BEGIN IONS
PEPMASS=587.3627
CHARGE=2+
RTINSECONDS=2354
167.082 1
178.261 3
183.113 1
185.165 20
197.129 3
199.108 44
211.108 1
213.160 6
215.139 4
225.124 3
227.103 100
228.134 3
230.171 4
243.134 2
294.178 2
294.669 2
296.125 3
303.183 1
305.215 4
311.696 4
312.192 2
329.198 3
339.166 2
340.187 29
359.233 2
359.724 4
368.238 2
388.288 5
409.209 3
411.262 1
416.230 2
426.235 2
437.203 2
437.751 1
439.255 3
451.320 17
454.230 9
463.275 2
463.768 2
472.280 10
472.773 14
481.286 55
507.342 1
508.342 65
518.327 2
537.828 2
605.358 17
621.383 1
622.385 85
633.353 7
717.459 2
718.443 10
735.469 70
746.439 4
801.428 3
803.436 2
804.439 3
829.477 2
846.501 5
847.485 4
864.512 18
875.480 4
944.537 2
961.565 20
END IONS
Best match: VIPELNGK(tmtpro)
How sure: almost certain, 99%
Modifications: a TMTpro tag on K8
Molecular formula: C47[13C]7H93N11[15N]2O15
Mass error: +1.6 ppm
Share of listed intensity explained: 89%
Backbone bonds with an ion: 7 of 7
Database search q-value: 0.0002
Neutral mass: 1172.711 Da
Matched peaks: 185.165 = a2, 199.108 = int. PE-28, 213.160 = b2, 215.139 = int. EL-28, 225.124 = int. EL-18, 227.103 = int. PE, 228.134 = int. LN, 243.134 = int. EL, 305.215 = whole tag, 340.187 = int. IPE, 359.724 = y4-17(2+), 368.238 = y4(2+), 411.262 = a4, 439.255 = b4, 451.320 = y1, 454.230 = int. PELN, 472.280 = y6-18(2+), 472.773 = y6-17(2+), 481.286 = y6(2+), 508.342 = y2, 537.828 = y7(2+), 605.358 = y3-17, 622.385 = y3, 717.459 = y4-18, 718.443 = y4-17, 735.469 = y4, 846.501 = y5-18, 847.485 = y5-17, 864.512 = y5, 944.537 = y6-17, 961.565 = y6

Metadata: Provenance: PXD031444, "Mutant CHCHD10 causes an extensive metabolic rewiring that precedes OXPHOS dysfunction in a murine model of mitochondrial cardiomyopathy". Sample origin: Mus musculus. Digestion was done with trypsin. Peptides were fragmented with HCD and the spectra were recorded on Orbitrap Fusion Lumos.